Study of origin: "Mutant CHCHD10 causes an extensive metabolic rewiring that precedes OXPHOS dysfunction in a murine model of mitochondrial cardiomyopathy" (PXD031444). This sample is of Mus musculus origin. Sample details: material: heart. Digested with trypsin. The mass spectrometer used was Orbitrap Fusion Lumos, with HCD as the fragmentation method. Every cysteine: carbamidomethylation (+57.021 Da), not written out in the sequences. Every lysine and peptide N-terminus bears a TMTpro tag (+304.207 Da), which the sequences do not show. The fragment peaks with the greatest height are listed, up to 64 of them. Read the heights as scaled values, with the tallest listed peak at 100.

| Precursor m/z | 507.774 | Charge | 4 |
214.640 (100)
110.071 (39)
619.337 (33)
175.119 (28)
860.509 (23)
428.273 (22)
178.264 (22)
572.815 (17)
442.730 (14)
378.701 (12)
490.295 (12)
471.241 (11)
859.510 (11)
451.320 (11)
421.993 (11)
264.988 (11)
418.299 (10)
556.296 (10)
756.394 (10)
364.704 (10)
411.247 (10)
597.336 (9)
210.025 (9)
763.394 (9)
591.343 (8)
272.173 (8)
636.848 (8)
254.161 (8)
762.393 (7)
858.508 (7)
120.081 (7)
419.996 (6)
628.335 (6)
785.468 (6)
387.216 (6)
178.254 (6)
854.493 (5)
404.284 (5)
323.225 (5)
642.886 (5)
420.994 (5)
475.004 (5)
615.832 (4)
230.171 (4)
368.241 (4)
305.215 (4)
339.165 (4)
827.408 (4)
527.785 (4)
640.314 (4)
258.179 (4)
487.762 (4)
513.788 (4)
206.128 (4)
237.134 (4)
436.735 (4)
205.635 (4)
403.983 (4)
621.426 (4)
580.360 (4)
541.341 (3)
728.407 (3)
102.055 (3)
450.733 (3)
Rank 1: ANEHQGIGFLNDPRR
Est. probability: 99%
Calculated mass: 2027.0622 Da | Share of listed intensity explained: 59% | Bonds covered: 9 of 14 | Measured neutral mass: 2027.067 Da | Order not fixed by the main ion series: A1-N2, F9-D12, P13-R14
Fragment annotation: 175.119 y1, 428.273 y3, 214.640 y3 2+, 487.762 y8 2+, 572.815 y10 2+, 636.848 y11 2+, 490.295 b2, 619.337 b3, 756.394 b4, 378.701 b4 2+, 442.730 b5 2+, 471.241 b6 2+, 527.785 b7 2+, 556.296 b8 2+, 411.247 y3-NH3, 206.128 y3-NH3 2+, 640.314 y5-NH3, 450.733 y7-NH3 2+, 628.335 y11-NH3 2+, 591.343 a3, 254.161 int. PR, 102.055 E immonium, 110.071 H immonium, 120.081 F immonium, 305.215 whole tag